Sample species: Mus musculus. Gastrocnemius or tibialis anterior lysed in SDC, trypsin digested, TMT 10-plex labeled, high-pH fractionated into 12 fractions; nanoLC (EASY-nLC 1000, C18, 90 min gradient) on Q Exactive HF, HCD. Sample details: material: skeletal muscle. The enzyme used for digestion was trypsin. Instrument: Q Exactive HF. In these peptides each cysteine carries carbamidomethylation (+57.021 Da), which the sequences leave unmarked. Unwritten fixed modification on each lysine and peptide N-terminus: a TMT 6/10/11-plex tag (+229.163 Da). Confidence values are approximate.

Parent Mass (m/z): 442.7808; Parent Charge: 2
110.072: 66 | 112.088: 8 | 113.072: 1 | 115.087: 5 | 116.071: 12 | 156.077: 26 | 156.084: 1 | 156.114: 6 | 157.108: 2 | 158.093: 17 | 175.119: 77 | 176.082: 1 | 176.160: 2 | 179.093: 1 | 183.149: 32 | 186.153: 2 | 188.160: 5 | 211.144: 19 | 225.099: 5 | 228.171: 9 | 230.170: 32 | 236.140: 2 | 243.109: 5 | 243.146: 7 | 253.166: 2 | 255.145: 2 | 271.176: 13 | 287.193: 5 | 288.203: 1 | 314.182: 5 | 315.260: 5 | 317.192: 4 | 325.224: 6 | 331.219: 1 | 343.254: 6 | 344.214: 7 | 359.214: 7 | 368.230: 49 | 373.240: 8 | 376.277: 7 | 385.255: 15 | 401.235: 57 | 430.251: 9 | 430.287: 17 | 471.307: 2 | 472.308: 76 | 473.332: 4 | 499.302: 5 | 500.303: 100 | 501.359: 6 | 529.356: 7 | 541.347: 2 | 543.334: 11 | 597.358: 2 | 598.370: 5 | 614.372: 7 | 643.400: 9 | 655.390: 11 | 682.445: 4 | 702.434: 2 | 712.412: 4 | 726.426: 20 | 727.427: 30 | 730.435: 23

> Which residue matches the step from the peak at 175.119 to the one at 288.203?
The two peaks differ by 113.084; this matches leucine or isoleucine (L/I), residue mass 113.084.

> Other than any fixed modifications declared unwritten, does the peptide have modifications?
No modification to report.

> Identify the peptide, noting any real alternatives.
GGGVPLR, 98%

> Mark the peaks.
  500.30 b4
  175.12 y1
  472.31 a4
  401.24 b3
  368.23 y3-NH3
  230.17 tag ion
  158.09 y1-NH3
  385.26 y3
  271.18 y5^2+
  112.09 imm(R-NH3)
  373.24 a3
  344.21 b2
  598.37 y6
  287.19 b1
  597.36 b5
  157.11 y1-H2O
  541.35 y5
  288.20 y2

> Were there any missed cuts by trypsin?
Missed sites: 0.

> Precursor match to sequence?
The calculated value is m/z 442.7794, and the resulting error is +3.2 ppm.

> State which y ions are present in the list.
y1, y2, y3, y5 and y6.

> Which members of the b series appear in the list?
b1, b2, b3, b4 and b5.